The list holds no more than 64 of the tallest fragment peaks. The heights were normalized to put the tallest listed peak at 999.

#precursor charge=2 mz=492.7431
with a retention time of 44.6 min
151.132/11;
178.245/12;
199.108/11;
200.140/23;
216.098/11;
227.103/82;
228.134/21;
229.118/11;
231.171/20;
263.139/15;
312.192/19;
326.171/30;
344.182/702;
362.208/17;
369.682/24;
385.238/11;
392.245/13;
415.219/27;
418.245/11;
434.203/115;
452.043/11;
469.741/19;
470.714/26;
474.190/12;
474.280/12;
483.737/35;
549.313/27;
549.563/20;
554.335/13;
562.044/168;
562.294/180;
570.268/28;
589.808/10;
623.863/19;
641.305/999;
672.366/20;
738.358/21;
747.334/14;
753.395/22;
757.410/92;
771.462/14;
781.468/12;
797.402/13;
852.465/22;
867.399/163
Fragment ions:
641.305  b6
344.182  y3
867.399  b8
434.203  b8++
227.103  int PE
483.737  prec-H2O++
326.171  y3-H2O
570.268  b5
415.219  y4
369.682  b7++
738.358  b7
199.108  int PE-CO
229.118  y2-H2O
Assignment: HVADFAPEV
Posterior probability: 0.99
Precursor mass error: +0.4 ppm; Intensity explained: 71%; Bonds covered: 4 of 8; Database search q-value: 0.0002; Taxon: Homo sapiens; Observed mass: 983.472 Da

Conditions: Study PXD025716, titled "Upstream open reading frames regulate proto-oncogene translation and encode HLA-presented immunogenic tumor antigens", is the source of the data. Species of origin: Homo sapiens. Conditions of this sample: material: CD34-enriched hematopoietic progenitor cells from mobilized blood; clinical group: benign (no hematological malignancy); extract: HLA class I peptides (W6/32 immunoaffinity); method: nano-LC-MS/MS, Orbitrap Fusion Lumos, CID, positive. The workflow contained no protease digestion step. How were the ions fragmented? By CID.